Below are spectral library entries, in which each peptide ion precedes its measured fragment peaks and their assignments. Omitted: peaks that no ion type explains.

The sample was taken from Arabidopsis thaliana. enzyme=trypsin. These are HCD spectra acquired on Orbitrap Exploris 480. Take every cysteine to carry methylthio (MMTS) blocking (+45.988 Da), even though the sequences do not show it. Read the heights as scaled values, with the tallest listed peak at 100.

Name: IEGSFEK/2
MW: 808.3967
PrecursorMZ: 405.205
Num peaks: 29
120.081 33 imm(F)
129.103 17 y1-H2O
130.087 10 y1-NH3
147.113 24 y1
159.077 3 internal EG-CO
169.061 1 internal EG-H2O
187.072 3 internal EG
207.113 5 internal SF-CO
215.140 62 a2
235.108 3 internal SF
243.135 18 b2
249.124 3 internal FE-CO
256.093 6 internal EGS-H2O
258.146 24 y2-H2O
274.104 6 internal EGS
274.119 18 internal GSF-H2O
276.156 25 y2
277.119 13 internal FE
292.130 5 internal GSF
300.157 1 b3
364.151 3 internal SFE
421.173 8 internal EGSF
423.225 16 y3
492.244 2 y4-H2O
510.257 9 y4
549.267 8 y5-H2O
567.279 85 y5
678.311 30 y6-H2O
696.321 100 y6
Assignment confidence: near certain, 99%

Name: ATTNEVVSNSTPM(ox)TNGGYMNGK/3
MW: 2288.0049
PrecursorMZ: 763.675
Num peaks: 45
129.103 10 y1-H2O
136.076 22 imm(Y)
145.098 20 a2
147.114 9 y1
173.093 19 b2
202.083 17 internal SN
204.135 36 y2
216.099 25 internal TN
244.094 17 internal NE
245.096 38 internal PM(ox)
256.130 19 b3-H2O
301.152 15 y3-NH3
318.177 35 y3
327.131 9 internal TNE-H2O
343.163 20 internal NEV
345.141 27 internal TNE
444.211 19 internal TNEV
449.220 20 y4
460.187 10 internal PM(ox)TN
471.218 9 y9^2
500.202 14 b5-NH3
517.227 35 b5
561.257 21 y11-CH4SO^2
561.758 28 y11-CH4SO^2 13C
584.250 21 y11-H2O^2
584.747 24 y11-NH3^2
588.298 9 a6
593.256 100 y11^2
598.290 14 b6-H2O
599.271 9 b6-NH3
612.283 8 y5
616.296 25 b6
635.272 8 y12-NH3^2
643.781 17 y12^2
697.354 9 b7-H2O
715.364 10 b7
726.327 36 y7
840.370 24 y8
941.419 53 y9
985.464 9 b10-H2O
1088.456 16 y10
1121.507 40 y11-CH4SO
1167.502 13 y11-H2O
1168.489 11 y11-NH3
1185.505 81 y11
Assignment confidence: near certain, 99%

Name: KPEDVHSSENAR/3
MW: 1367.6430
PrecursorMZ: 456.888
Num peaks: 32
175.120 20 y1
227.103 8 b4-NH3^2
245.078 4 internal ED
246.157 5 y2
342.131 47 internal PED
345.169 7 b6-NH3^2
353.680 8 b6^2
360.200 10 y3
391.682 23 y7-H2O^2
400.687 28 y7^2
414.193 16 y11^3
441.202 9 internal PEDV
450.221 13 y8^2
451.218 9 precursor-NH3^3
453.201 9 b4-NH3
470.227 5 b4
489.244 7 y4
498.730 9 y9-H2O^2
507.734 13 y9^2
563.250 13 y10-H2O^2
569.296 17 b5
572.256 8 y10^2
576.275 35 y5
578.255 5 internal PEDVH
611.778 18 y11-H2O^2
620.784 66 y11^2
645.300 6 y6-H2O
663.307 100 y6
782.359 7 y7-H2O
800.367 54 y7
899.438 9 y8
1014.466 14 y9
Assignment confidence: near certain, 99%

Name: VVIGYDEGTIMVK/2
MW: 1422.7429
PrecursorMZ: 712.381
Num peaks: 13
129.103 36 y1-H2O
130.086 19 y1-NH3
136.076 38 imm(Y)
147.113 39 y1
171.150 100 a2
199.145 92 b2
377.224 20 y3
648.378 19 y6
777.417 22 y7
892.447 37 y8
1055.514 25 y9
1112.532 94 y10
1225.617 55 y11
Assignment confidence: near certain, 99%